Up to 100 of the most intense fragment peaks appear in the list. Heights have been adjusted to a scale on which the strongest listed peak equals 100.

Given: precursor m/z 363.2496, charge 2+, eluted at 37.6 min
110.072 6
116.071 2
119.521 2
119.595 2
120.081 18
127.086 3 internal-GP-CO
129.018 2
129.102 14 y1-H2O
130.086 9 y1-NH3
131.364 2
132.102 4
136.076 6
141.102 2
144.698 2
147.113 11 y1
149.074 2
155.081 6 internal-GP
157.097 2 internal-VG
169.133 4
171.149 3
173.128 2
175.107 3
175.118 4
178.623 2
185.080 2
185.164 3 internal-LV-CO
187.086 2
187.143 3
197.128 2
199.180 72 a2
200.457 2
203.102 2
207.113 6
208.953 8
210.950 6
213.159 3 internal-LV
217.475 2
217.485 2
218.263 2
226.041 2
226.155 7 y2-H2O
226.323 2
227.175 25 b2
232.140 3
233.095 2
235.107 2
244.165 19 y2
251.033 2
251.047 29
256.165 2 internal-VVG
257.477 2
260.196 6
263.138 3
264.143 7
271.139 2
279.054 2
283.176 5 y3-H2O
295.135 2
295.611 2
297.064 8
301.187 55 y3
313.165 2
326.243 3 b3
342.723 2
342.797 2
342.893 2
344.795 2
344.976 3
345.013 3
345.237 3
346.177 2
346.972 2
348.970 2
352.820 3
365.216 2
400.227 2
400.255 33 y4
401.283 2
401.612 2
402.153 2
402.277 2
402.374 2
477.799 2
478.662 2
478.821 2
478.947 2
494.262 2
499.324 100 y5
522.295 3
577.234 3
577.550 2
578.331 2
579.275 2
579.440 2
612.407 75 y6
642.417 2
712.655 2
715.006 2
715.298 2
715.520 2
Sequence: ILVVGPK
Match confidence: high, 99%
Precursor mass error: -0.1 ppm
Intensity explained: 64%
Residues the ladder does not order: none

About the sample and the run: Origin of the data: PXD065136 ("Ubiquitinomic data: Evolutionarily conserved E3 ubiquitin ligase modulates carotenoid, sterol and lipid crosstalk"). Sampled organism(s): Phaffia rhodozyma. Sample details: strain: CBS 6938; genotype: wild type; material: cells; time: 12 h culture; extract: K-ε-GG ubiquitin remnant peptide enrichment. Proteolytic enzyme: trypsin. The measurements used Q Exactive HF-X as the mass spectrometer and HCD for fragmentation.